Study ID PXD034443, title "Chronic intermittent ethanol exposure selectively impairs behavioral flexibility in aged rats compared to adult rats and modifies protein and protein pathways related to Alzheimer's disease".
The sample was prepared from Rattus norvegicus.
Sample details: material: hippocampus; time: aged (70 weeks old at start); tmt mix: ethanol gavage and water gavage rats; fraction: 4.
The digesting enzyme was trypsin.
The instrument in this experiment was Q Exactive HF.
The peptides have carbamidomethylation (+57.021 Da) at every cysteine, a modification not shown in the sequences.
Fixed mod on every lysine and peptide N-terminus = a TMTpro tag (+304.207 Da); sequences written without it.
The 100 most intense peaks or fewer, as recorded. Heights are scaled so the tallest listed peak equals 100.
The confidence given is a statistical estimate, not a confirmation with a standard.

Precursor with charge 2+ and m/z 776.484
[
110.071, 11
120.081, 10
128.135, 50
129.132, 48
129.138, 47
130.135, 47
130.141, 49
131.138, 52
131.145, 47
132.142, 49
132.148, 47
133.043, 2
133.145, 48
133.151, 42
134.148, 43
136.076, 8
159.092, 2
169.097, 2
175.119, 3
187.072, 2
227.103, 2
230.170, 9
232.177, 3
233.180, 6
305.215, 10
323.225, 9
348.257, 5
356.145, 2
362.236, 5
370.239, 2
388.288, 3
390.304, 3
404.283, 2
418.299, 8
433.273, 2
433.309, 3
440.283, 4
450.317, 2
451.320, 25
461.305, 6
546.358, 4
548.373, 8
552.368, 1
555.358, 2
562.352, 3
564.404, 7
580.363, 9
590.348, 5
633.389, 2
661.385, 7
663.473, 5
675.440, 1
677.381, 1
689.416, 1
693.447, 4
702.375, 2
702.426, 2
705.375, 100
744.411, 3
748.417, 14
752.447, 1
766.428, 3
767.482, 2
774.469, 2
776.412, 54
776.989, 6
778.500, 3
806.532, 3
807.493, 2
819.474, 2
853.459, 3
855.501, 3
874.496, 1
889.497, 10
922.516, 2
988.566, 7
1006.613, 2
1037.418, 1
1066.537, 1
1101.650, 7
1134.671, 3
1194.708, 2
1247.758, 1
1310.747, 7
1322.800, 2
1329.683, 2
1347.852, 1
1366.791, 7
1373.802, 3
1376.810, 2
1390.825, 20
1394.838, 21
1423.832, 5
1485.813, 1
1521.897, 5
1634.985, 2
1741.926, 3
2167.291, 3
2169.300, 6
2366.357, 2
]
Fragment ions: [(451.320, "y1"), (564.404, "y2"), (663.473, "y3"), (778.500, "y4"), (1006.613, "y6"), (1134.671, "y7"), (418.299, "b1"), (546.358, "b2"), (661.385, "b3"), (774.469, "b4"), (889.497, "b5"), (988.566, "b6"), (1101.650, "b7"), (433.309, "y1-H2O"), (390.304, "a1"), (633.389, "a3"), (767.482, "prec-H2O++"), (305.215, "whole tag"), (128.135, "tag reporter"), (129.132, "tag reporter"), (129.138, "tag reporter"), (130.135, "tag reporter"), (130.141, "tag reporter"), (131.138, "tag reporter"), (131.145, "tag reporter"), (132.142, "tag reporter"), (132.148, "tag reporter"), (133.145, "tag reporter"), (133.151, "tag reporter"), (134.148, "tag reporter")]
Assignment: LQDLDVIK
ID confidence: secure
PTMs: only the fixed ones; Chemical formula: C58[13C]14H124N12[15N]4O20; Monoisotopic mass: 1550.9529 Da; Bond coverage: 7 of 7; Neutral mass: 1550.953 Da